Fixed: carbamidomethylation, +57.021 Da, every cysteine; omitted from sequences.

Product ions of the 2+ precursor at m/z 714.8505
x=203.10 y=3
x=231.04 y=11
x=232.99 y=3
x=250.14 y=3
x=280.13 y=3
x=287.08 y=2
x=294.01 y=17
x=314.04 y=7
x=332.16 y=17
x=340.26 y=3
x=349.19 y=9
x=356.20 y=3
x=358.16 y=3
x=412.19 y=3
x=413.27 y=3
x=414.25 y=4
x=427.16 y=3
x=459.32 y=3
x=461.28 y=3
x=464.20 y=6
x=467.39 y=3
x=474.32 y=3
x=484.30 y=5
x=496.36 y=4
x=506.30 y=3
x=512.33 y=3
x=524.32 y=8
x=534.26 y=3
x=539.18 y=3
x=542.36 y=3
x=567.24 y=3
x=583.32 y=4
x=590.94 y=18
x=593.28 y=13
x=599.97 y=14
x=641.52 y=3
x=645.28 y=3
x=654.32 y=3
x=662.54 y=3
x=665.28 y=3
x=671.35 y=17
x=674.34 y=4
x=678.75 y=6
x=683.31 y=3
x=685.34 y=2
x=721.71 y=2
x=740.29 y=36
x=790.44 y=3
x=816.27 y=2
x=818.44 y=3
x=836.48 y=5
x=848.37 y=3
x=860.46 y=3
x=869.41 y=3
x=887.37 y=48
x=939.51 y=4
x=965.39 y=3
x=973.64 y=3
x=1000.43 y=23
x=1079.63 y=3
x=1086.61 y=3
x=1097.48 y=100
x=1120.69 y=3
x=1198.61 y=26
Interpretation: VMTPLFFEDSSR - secure, 99%
Molecular formula: C64H97N15O20S | Precursor mass error: +7.7 ppm | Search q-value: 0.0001
What each peak is: y9 = 1097.48, y7 = 887.37, y6 = 740.29, y10 = 1198.61, y8 = 1000.43, y10-H2O++ = 590.94, b6-H2O = 671.35, b3 = 332.16, y10++ = 599.97, y5 = 593.28, b2 = 231.04, y3 = 349.19, b5-H2O = 524.32, y4 = 464.20, b7 = 836.48, b8 = 965.39, b5 = 542.36, a2 = 203.10, b7-H2O = 818.44, y7-H2O = 869.41, y11++ = 665.28

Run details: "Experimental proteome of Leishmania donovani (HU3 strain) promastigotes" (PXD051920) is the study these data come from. The specimen is from Leishmania donovani. Conditions of this sample: strain: HU3; material: promastigote cells; time: mid-logarithmic growth phase; medium: RPMI with 10% fetal bovine serum and hemin. Digested with trypsin. Instrument: LTQ Orbitrap Velos. MS2 resolution: low (0.5 m/z tolerance).